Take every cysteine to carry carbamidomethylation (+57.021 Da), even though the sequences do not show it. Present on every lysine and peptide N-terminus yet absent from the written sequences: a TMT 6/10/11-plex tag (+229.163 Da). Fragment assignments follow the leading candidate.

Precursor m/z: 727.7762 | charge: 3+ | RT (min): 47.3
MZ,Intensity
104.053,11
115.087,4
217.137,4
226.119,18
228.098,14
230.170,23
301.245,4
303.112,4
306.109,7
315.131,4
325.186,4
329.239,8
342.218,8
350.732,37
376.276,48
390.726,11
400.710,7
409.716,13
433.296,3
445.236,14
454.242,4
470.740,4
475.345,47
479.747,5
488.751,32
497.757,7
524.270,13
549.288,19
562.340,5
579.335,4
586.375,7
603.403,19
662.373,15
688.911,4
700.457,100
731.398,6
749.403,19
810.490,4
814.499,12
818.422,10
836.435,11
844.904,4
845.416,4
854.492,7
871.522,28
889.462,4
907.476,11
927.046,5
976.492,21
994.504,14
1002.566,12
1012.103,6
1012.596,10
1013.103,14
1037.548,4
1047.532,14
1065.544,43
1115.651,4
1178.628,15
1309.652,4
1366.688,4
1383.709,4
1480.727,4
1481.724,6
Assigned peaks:
mz,ion
230.170,tag ion
301.245,a1
329.239,b1
376.276,y1
433.296,y2
562.340,y3
579.335,b3
688.911,y9^2
810.490,b11^2
927.046,y13^2
Suggested sequence: VYSILGATLKDEGK
Posterior probability: 0.90
Formula: C91[13C]12H172N19[15N]3O28; Precursor mass error: +2.0 ppm; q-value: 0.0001; Protein's organism: Rattus norvegicus; Precursor neutral mass: 2180.307 Da; Stretches of unproven order: Y2-S3, G6-D11
Looks chimeric with: FGDLSSASAIMGNPQVK/3 at m/z 727.40, with y2 475.345, b3 549.288, y3 603.403, b4 662.373, y4 700.457, b5 749.403, y5 814.499, b6 836.435, y6 871.522, b7 907.476, b8 994.504, y7 1002.566, b9 1065.544, y8 1115.651, b10 1178.628, b12 1366.688, b13 1480.727

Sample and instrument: Biological source: Rattus norvegicus. Sample details: material: adenohypophysis; multiplexed conditions: negative control and GnRH (gonadorelin) treated. Digestion: trypsin. Peptides were fragmented with HCD and the spectra were recorded on Q Exactive HF.